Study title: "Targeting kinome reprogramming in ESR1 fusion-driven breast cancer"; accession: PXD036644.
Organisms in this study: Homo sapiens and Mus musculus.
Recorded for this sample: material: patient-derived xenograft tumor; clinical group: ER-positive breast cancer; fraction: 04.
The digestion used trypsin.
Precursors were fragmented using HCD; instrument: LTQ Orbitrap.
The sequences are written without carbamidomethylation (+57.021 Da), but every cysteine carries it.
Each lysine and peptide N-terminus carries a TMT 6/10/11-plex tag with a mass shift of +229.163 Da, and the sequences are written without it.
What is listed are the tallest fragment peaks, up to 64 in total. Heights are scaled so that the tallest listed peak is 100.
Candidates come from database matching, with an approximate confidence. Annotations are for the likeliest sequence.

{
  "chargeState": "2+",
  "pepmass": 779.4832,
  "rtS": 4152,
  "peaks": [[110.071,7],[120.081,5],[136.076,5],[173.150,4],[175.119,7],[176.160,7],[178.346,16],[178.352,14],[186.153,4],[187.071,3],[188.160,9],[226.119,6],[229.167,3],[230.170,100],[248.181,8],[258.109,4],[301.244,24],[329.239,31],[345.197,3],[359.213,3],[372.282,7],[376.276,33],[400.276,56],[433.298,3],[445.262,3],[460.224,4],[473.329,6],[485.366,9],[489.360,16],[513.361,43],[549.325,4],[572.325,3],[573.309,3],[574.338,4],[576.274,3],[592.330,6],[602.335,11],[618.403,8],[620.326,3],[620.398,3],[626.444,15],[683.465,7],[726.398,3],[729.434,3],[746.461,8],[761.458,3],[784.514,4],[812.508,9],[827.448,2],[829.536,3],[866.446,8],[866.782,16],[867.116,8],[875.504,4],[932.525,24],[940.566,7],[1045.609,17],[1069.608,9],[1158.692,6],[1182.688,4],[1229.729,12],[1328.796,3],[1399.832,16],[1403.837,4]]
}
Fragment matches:
376.276	y1
489.360	y2
618.403	y3
746.461	y4
875.504	y5
932.525	y6
1045.609	y7
1158.692	y8
1229.729	y9
329.239	b1
400.276	b2
513.361	b3
626.444	b4
683.465	b5
812.508	b6
940.566	b7
1069.608	b8
1182.688	b9
729.434	y4-17
301.244	a1
372.282	a2
485.366	a3
784.514	a6
187.071	int(GE)
258.109	int(EQ)
230.170	intact tag
Leading candidate: VAIIGEQELK - very high, 99%
Backbone bonds with an ion: 9 of 9
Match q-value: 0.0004
Measured neutral mass: 1556.952 Da
Order not fixed by the main ion series: none